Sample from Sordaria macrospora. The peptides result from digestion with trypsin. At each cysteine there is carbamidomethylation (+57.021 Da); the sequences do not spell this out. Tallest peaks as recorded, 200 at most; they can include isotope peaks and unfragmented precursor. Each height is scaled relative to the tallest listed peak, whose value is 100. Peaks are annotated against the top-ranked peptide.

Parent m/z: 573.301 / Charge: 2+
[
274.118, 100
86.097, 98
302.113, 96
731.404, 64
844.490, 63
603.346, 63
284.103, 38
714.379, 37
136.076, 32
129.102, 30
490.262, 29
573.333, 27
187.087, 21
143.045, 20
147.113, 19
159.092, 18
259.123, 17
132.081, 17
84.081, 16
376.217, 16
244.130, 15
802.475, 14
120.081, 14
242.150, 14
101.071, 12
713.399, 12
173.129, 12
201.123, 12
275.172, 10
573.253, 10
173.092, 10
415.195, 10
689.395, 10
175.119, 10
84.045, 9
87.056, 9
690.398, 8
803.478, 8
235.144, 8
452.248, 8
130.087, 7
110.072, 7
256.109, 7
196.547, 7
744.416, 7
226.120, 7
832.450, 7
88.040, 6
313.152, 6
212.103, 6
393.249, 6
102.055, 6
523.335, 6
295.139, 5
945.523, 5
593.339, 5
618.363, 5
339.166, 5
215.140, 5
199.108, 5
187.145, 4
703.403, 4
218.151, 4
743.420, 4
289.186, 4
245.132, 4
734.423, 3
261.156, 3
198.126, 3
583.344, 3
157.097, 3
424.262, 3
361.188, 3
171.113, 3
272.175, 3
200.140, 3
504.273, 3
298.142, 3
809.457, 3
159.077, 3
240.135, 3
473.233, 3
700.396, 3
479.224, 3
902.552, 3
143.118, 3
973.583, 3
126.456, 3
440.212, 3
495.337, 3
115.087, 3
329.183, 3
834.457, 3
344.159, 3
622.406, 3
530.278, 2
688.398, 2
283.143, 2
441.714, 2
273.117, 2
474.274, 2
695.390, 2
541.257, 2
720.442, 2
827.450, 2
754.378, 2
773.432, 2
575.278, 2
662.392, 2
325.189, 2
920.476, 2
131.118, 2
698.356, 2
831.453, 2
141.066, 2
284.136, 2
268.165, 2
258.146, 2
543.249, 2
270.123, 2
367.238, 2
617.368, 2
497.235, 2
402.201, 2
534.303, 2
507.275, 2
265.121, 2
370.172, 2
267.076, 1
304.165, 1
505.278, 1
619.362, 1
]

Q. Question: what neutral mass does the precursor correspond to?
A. 1144.587 Da, which is the difference m/z − 1.00728 multiplied by 2.

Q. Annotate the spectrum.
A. y1 = 147.11, y2 = 218.15, y3 = 275.17, y4 = 376.22, y5 = 490.26, y6 = 603.35, y7 = 731.40, y8 = 844.49, b2 = 302.11, b3 = 415.20, y1-H2O = 129.10, y1-NH3 = 130.09, y2-H2O = 200.14, y2-NH3 = 201.12, y3-NH3 = 258.15, y5-NH3 = 473.23, y7-H2O = 713.40, y7-NH3 = 714.38, y9-NH3²⁺ = 507.28, b2-H2O = 284.10, a1 = 88.04, a2 = 274.12, int(TG-H2O) = 141.07, int(TG) = 159.08, int(LQ) = 242.15, int(NTG) = 273.12, int(INT) = 329.18, int(NTGA) = 344.16, immonium Q-NH3 = 84.05, immonium K-NH3 = 84.08, immonium L/I = 86.10, immonium N = 87.06, immonium Q = 101.07, immonium W = 159.09

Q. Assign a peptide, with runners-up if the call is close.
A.
1) DWLQINTGAK	near certain